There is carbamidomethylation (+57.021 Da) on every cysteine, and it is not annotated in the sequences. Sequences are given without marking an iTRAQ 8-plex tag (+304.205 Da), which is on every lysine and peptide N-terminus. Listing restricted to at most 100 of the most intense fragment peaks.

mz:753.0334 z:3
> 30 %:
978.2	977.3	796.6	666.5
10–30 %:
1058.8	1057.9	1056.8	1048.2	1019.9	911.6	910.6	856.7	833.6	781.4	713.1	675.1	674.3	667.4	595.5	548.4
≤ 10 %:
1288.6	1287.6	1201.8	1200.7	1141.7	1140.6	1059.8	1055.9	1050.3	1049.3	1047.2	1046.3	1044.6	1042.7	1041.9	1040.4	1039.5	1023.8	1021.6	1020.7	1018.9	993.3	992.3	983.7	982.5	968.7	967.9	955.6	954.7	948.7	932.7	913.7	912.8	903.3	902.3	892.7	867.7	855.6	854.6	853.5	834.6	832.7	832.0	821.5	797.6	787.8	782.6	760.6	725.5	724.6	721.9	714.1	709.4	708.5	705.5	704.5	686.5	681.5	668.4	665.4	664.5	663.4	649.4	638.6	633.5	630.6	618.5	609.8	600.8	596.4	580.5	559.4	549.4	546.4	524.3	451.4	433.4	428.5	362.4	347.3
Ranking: unknown

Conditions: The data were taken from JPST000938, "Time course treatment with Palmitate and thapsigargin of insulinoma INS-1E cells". Sample: Rattus rattus. Experimental condition: material: INS-1E insulinoma cells; strain: INS-1E. The proteins underwent trypsin digestion. The instrument in this experiment was LTQ Orbitrap Velos; ions were fragmented by CID. Fragments were measured at unit resolution, so match them within 0.5 m/z.